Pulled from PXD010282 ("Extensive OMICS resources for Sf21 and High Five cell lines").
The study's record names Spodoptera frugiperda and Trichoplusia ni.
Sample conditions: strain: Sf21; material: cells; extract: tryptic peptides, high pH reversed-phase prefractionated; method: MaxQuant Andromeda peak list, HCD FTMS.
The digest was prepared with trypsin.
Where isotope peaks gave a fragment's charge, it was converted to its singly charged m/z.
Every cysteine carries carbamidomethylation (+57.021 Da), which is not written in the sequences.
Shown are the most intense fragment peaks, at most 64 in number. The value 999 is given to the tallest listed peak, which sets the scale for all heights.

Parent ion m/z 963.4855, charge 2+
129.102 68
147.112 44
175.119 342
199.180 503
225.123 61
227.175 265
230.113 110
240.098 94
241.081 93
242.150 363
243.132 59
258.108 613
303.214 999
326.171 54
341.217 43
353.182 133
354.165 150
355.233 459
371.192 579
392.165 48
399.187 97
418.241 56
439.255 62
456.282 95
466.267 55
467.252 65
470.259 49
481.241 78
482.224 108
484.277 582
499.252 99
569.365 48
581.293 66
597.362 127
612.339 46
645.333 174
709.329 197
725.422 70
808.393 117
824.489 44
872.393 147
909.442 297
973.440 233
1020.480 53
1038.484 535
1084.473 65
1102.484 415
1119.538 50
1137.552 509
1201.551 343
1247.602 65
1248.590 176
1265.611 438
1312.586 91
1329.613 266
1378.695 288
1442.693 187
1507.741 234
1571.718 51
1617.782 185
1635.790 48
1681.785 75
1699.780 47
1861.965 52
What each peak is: 175.119: y(1) +R | 303.214: y(2) +K | 418.241: y(3) +D | 709.329: y(6) +GSM[Oxidation] | 872.393: y(7) +Y | 973.440: y(8) +T | 1102.484: y(9) +E | 1201.551: y(10) +V | 1329.613: y(11) +Q | 1442.693: y(12) +L | 227.175: b(2) +II | 355.233: b(3) +Q | 484.277: b(4) +E | 597.362: b(5) +L | 725.422: b(6) +Q | 824.489: b(7) +V | 645.333: y(6)-CH4SO | 808.393: y(7)-CH4SO | 909.442: y(8)-CH4SO | 1038.484: y(9)-CH4SO | 1084.473: y(9)-H2O | 1137.552: y(10)-CH4SO | 1265.611: y(11)-CH4SO | 1312.586: y(11)-NH3 | 1378.695: y(12)-CH4SO | 1507.741: y(13)-CH4SO | 1635.790: y(14)-CH4SO | 1681.785: y(14)-H2O | 466.267: b(4)-H2O | 467.252: b(4)-NH3 | 199.180: a(2) | 456.282: a(4) | 569.365: a(5) | 225.123: int. EL-H2O | 230.113: int. QE-CO | 240.098: int. QE-H2O | 242.150: int. IQ | 243.132: int. EL | 258.108: int. QE | 341.217: int. LQV | 353.182: int. IQE-H2O | 371.192: int. IQE | 470.259: int. ELQV | 499.252: int. QELQ
Plausible peptides:
1) IIQELQVETYGSM[Oxidation]DKR: almost certain
Chemical formula: C82H136N22O29S
Calculated mass: 1924.9564 Da
Share of listed intensity explained: 87%
Bond coverage: 12 of 15
Stretches of unproven order: G11-M13